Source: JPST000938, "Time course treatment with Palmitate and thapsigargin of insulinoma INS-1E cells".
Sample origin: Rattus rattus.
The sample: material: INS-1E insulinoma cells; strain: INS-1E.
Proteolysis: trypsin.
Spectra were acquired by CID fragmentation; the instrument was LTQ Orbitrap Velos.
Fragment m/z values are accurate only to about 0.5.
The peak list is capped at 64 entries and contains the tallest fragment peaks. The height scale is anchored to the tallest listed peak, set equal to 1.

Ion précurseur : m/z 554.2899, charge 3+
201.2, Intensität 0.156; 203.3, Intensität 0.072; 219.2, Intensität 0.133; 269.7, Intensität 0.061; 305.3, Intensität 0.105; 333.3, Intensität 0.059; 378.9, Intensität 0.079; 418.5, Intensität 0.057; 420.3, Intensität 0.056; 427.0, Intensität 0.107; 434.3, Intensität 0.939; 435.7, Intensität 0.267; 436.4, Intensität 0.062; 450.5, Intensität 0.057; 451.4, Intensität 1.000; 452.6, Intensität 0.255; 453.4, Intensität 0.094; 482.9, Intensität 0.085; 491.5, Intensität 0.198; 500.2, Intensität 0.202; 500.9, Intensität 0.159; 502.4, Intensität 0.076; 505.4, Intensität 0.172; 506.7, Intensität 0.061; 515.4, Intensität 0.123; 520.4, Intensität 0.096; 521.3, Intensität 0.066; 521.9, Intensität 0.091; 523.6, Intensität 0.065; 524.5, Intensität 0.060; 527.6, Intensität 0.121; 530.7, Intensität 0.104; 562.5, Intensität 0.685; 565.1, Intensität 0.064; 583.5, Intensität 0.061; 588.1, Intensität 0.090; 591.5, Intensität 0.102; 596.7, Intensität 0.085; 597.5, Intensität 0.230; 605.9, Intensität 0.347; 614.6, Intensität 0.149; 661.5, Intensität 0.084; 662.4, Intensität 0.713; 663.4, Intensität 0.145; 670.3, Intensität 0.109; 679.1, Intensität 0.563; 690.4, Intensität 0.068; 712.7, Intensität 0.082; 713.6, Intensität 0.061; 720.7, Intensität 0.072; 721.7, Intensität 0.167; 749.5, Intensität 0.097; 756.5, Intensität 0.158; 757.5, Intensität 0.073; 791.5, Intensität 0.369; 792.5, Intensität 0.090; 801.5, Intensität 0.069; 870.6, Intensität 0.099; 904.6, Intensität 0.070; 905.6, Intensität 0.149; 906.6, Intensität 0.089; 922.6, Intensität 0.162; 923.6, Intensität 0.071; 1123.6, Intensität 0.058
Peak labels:
451.4 y1+
269.7 y2++
756.5 y3+
378.9 y3++
870.6 y4+
500.2 y5++
565.1 y6++
614.6 y7++
434.3 b1+
662.4 b3+
791.5 b4+
905.6 b5+
1123.6 b6+
562.5 b6++
605.9 b7++
520.4 y2-H2O+
427.0 y4-H2O++
491.5 y5-H2O++
515.4 b2-H2O+
505.4 a2+
452.6 y1+ isotope
663.4 b3+ isotope
757.5 y3+ isotope
792.5 b4+ isotope
906.6 b5+ isotope
Putative IDs:
  (+304.21)-EVEENW(+31.99)SK(+304.21) - 0.90
Precursor mass error: -5.2 ppm
Intensity explained: 60%
Bond coverage: 7 of 7
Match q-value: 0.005
Order taken from the database: none